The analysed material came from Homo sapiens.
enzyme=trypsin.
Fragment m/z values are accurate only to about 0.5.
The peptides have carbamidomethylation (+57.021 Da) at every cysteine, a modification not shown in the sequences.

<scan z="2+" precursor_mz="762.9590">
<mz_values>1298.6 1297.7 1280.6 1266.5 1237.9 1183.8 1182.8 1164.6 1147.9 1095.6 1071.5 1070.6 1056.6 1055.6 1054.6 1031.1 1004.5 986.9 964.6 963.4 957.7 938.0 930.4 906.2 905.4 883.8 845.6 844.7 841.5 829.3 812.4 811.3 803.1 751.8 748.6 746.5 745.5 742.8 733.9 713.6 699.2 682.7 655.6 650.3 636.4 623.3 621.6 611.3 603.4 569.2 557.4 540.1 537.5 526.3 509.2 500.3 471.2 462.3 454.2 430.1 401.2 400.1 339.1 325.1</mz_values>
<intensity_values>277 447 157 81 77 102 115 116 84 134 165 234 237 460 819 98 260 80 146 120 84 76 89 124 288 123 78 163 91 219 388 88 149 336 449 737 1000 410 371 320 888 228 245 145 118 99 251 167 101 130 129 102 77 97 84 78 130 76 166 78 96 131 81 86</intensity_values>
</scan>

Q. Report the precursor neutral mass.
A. It comes to 1523.903 Da, via (m/z − 1.00728) × 2.

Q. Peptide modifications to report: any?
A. No, nothing to report.

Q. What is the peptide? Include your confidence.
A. VKDQPLSLTLAALR
Probability correct: 0.99

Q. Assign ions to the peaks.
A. b3-H2O (325.1), y4 (430.1), b4-NH3 (454.2), b4 (471.2), y5-NH3 (526.3), y13 2+ (713.6), y8 (844.7), y8 iso1 (845.6), y9 (957.7), b9-H2O (964.6), y10 (1054.6), y10 iso1 (1055.6), b10 (1095.6), y11-H2O (1164.6), y11 (1182.8), y11 iso1 (1183.8), b12 (1237.9), y12-NH3 (1280.6), y12 (1297.7), y12 iso1 (1298.6)

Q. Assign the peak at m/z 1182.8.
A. m/z 1182.8 represents y11, namely the last 11 residues (QPLSLTLAALR), charge 1+.

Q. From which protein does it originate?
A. 3'-5' RNA nuclease TATDN2 (TATDN2, Q93075), residues 739 to 752.